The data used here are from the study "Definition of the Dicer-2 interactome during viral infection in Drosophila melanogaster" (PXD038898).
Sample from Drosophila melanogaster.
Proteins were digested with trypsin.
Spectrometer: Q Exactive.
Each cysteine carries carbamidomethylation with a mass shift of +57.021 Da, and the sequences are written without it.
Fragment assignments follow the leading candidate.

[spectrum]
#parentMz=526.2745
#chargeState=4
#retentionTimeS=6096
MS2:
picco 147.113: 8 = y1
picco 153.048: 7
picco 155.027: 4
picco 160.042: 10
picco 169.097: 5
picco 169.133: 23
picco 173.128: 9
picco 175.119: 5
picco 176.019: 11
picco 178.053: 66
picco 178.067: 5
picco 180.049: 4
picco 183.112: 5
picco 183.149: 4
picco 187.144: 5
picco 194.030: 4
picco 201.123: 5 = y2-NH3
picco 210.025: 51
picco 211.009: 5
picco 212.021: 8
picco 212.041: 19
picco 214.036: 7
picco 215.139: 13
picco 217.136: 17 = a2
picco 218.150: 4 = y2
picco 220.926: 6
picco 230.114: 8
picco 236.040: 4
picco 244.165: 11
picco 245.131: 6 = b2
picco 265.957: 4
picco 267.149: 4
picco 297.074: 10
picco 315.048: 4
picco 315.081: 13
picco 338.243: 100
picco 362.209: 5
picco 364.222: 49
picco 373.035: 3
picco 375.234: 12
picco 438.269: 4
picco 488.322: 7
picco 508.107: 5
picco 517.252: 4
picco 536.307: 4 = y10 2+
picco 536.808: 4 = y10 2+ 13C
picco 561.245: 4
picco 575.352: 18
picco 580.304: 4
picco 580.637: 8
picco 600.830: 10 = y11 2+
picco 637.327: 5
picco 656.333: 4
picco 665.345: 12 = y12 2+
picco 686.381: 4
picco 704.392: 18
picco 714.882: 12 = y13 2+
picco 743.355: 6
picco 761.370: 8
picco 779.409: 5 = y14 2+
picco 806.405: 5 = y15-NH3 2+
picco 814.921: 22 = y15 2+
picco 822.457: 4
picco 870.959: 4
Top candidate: IMTQAEVEEMAKRPAQAAK - 0.99
Modified residues: none | Elemental formula: C88H152N26O29S2 | Share of listed intensity explained: 16% | Bond coverage: 9 of 18 | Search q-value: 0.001 | Residues whose order the peaks leave open: I1-M2, T3-Q4, M10-A17
Another precursor seems to contribute: SLKDTDTLESLSLR (3+, m/z 526.62): y1 = 175.119, y3 = 375.234, y4 = 488.322, y5 = 575.352, y6 = 704.392, b7 = 761.370